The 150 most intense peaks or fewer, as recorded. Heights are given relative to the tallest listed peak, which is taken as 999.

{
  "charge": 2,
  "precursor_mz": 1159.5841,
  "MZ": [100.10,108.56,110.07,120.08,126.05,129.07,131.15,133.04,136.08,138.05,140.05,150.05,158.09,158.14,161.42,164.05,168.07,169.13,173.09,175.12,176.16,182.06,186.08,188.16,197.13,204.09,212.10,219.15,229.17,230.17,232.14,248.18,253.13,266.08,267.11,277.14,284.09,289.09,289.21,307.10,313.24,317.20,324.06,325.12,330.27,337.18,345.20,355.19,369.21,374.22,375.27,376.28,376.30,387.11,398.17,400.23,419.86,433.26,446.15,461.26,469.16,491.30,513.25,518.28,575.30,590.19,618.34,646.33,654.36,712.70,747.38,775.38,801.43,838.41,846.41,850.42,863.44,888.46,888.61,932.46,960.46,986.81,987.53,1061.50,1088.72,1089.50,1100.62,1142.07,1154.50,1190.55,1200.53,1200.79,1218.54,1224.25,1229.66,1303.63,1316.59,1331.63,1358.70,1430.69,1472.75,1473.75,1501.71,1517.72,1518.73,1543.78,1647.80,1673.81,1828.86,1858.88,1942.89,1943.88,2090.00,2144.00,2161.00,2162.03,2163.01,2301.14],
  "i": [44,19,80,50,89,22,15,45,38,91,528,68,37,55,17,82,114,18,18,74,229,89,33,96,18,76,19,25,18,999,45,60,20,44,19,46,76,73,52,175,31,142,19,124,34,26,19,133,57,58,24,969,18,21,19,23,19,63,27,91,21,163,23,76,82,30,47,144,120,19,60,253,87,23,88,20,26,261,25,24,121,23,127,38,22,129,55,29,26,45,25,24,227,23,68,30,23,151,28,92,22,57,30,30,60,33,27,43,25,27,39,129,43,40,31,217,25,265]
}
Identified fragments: 120.08: immonium F; 131.15: reporter ion; 136.08: immonium Y; 230.17: cleaved tag; 376.28: y(1); 398.17: int. SFY; 491.30: y(2); 618.34: a(6); 646.33: b(6); 654.36: y(3); 747.38: a(7); 775.38: b(7); 801.43: y(4); 846.41: b(8); 888.46: y(5); 932.46: a(9); 960.46: b(9); 987.53: y(6); 1061.50: a(10); 1089.50: b(10); 1100.62: y(7); 1190.55: a(11); 1200.53: b(11)-H2O; 1218.54: b(11); 1229.66: y(8); 1303.63: a(12); 1331.63: b(12); 1358.70: y(9); 1430.69: b(13); 1472.75: y(10); 1517.72: b(14); 1543.78: y(11); 1942.89: b(17)
Sequence: (+229.16)-GGSGGTEANEEIVSFYDK(+229.16)
Confidence: secure, 98%
Molecular formula: C95[13C]8H158N22[15N]2O36; Calculated mass: 2317.1480 Da; Precursor error: +2.4 ppm; Species: Nematostella vectensis; Measured neutral mass: 2317.154 Da; Residues the ladder does not order: G1-T6

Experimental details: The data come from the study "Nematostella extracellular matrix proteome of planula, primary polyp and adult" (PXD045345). Sample species: Nematostella vectensis. Sample details: material: decellularized mesoglea (extracellular matrix). Cleavage enzyme: trypsin. MS/MS acquired on Q Exactive.